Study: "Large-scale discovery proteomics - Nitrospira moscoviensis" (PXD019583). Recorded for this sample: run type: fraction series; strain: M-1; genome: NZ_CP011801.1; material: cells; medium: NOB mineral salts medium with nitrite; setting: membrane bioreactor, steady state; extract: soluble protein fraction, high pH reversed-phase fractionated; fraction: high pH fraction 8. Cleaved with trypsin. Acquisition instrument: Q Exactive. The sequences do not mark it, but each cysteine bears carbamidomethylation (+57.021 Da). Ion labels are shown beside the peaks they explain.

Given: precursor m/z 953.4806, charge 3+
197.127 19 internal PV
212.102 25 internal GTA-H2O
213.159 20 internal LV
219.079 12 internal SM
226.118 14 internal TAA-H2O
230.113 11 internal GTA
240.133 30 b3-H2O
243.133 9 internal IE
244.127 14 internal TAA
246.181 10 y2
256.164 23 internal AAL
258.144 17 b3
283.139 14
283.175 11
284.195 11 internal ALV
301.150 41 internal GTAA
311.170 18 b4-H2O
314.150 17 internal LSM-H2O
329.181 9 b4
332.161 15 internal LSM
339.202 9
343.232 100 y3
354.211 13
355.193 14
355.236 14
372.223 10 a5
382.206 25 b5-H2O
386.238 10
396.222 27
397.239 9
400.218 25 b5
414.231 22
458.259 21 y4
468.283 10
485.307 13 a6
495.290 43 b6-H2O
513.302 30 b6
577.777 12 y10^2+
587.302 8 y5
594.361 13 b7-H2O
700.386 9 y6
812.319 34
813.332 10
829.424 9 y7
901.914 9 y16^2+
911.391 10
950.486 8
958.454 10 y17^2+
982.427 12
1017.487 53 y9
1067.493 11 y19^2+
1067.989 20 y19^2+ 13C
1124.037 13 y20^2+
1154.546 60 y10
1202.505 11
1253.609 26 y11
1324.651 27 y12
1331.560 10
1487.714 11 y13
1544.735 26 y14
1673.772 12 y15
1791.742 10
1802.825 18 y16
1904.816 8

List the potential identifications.
VGTAALVLSMIEEGYAVHGMELEDPVK
Assignment confidence: 0.99
Lower-ranked matches: none in contention